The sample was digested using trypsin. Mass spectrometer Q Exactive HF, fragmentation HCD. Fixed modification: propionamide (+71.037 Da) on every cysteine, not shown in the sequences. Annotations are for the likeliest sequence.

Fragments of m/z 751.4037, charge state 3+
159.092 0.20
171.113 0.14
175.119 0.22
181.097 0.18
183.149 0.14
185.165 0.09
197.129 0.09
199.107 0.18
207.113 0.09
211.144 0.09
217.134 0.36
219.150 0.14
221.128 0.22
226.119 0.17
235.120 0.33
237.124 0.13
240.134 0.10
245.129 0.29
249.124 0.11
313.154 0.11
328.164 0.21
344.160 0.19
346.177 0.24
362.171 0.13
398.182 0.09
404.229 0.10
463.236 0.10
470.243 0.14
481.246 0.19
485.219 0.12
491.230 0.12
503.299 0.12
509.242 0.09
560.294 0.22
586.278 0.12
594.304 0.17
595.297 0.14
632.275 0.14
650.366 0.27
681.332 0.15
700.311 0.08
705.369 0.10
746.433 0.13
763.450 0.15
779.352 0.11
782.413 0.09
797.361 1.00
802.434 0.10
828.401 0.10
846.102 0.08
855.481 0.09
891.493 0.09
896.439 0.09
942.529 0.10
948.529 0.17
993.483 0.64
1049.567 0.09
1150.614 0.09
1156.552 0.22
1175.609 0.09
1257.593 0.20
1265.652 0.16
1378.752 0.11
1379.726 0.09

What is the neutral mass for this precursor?
2251.189 Da, obtained as 3 × (m/z − 1.00728).

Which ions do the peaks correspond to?
* 175.119 = y1 +R
* 404.229 = y3 +QT
* 503.299 = y4 +V
* 650.366 = y5 +F
* 763.450 = y6 +L
* 891.493 = y7 +Q
* 948.529 = y8 +G
* 1049.567 = y9 +T
* 1150.614 = y10 +T
* 1265.652 = y11 +D
* 1378.752 = y12 +I
* 802.434 = y14^2 +PQ
* 249.124 = b2 +TF
* 746.433 = y6-NH3
* 221.128 = a2

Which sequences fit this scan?
TFSTVLPQIDTTGQLFVQTR 0.99

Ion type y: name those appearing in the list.
y1, y3, y4, y5, y6, y7, y8, y9, y10, y11, y12 and y14.

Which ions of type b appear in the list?
b2.

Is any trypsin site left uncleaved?
No site was missed.